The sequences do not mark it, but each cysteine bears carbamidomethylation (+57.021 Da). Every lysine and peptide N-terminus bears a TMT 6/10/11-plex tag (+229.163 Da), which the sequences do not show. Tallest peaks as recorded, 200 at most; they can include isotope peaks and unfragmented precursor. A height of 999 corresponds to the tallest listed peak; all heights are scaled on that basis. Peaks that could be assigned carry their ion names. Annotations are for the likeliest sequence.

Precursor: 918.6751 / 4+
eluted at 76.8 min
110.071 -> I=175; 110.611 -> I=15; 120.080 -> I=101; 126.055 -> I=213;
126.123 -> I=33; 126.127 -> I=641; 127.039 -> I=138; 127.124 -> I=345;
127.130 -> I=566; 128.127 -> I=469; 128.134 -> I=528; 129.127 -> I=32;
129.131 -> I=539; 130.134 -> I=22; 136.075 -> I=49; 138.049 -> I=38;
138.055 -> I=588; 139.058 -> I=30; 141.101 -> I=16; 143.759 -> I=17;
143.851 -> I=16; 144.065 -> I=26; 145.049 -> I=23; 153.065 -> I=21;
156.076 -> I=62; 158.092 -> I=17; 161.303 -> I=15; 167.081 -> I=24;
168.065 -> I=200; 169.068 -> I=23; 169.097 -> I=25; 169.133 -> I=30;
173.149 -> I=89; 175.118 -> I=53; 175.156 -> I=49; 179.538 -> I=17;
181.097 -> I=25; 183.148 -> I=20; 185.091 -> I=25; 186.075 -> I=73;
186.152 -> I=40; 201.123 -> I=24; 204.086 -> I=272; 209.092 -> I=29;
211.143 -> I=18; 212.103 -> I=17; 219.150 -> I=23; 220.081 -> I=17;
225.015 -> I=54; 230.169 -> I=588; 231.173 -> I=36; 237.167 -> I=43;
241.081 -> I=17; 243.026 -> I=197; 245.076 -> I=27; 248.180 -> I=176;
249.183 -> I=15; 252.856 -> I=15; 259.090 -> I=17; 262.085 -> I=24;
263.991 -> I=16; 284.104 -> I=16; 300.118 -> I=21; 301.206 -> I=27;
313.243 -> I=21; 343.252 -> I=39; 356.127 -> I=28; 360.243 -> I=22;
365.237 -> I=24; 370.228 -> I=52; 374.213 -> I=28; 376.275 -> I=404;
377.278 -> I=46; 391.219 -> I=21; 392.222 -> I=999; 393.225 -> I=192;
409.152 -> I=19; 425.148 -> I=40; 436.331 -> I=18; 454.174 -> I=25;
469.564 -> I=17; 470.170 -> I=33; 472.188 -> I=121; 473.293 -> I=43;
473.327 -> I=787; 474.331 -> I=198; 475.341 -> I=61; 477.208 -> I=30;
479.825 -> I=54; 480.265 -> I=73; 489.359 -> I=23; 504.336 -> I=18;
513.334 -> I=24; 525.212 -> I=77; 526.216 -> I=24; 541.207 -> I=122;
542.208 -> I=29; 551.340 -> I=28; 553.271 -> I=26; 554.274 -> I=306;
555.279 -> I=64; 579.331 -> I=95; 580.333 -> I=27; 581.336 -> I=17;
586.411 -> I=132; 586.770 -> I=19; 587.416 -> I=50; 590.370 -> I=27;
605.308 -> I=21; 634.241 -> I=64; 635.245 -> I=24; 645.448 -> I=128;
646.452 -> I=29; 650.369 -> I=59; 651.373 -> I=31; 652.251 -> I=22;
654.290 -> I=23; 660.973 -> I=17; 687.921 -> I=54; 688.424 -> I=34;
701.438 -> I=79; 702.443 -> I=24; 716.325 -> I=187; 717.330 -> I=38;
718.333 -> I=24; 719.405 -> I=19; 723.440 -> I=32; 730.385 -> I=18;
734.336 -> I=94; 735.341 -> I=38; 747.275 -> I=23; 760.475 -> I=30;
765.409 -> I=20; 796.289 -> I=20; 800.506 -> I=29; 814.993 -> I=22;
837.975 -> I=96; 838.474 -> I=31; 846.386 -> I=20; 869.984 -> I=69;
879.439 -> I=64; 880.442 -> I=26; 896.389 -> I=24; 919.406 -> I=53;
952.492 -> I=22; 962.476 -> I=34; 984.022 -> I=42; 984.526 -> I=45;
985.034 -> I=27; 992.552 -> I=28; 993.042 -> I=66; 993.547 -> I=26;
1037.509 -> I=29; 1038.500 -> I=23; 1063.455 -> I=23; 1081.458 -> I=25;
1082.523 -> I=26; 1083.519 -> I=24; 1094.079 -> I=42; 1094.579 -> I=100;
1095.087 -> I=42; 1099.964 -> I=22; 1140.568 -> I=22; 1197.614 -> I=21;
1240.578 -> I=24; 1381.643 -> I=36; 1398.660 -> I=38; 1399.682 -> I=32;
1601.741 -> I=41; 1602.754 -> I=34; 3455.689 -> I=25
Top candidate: not identified
Neutral mass: 3670.671 Da

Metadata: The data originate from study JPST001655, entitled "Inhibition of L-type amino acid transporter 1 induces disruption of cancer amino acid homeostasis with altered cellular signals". The sample is from Homo sapiens. Sample conditions: material: biliary tract cancer cells; strain: KKU-100; time: 15 min; extract: Fe(III)-IMAC phosphopeptide enrichment. Enzyme used for proteolysis: trypsin. Spectrometer: Q Exactive.